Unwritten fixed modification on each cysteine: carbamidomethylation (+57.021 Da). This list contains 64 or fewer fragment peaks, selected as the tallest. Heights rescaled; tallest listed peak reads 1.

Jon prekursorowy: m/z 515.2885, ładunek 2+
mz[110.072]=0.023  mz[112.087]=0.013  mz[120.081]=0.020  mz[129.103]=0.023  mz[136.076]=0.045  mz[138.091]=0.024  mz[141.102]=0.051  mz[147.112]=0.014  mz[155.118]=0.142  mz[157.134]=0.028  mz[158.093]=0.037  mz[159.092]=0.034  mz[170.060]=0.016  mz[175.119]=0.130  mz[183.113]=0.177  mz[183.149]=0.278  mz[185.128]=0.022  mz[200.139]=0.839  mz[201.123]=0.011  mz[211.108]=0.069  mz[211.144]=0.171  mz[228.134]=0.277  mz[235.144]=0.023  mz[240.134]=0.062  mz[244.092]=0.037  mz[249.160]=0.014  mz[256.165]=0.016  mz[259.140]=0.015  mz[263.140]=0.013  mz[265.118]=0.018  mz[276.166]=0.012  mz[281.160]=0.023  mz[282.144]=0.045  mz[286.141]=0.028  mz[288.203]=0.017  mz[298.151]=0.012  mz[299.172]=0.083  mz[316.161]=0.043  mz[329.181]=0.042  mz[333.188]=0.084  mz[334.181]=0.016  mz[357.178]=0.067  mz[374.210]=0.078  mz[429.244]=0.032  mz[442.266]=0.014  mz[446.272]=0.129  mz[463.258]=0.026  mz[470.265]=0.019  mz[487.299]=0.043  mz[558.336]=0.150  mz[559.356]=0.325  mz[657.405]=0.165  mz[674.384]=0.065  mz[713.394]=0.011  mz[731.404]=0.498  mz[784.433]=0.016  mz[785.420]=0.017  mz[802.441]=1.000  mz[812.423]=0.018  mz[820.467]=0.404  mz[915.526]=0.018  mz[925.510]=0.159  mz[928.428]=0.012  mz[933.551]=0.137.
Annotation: {"imm R-NH3": 112.087, "LA-CO internal": 157.134, "y1-NH3": 158.093, "y1": 175.119, "LA internal": 185.128, "a2": 200.139, "b2-NH3": 211.108, "b2": 228.134, "AGD internal": 244.092, "y2-NH3": 259.140, "y2": 276.166, "b3-H2O": 281.160, "b3-NH3": 282.144, "GDI internal": 286.141, "b3": 299.172, "y3-NH3": 316.161, "y6-NH3^2+": 329.181, "y3": 333.188, "LAGD internal": 357.178, "y4-NH3": 429.244, "y4": 446.272, "y5": 559.356, "y6": 674.384, "y7-H2O": 713.394, "y7": 731.404, "y8-H2O": 784.433, "y8-NH3": 785.420, "y8": 802.441, "y9": 915.526}
Potential peptides:
1) NLAGDIIGTR, probability 99%
Modified residues: none
Formula: C43H76N14O15
Monoisotopic mass: 1028.5615 Da
Precursor error: +1.0 ppm
Share of listed intensity explained: 62%
Bond coverage: 9 of 9
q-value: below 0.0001
From protein: Chlorophyll a-b binding protein, chloroplastic (LOC101249002, A0A3Q7I0X4)
Taxon: Solanum lycopersicum
Residues whose order the peaks leave open: none

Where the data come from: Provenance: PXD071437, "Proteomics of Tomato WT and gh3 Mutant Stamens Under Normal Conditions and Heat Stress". The sample material stems from Solanum lycopersicum. The sample was digested using trypsin. Spectrometer: Q Exactive.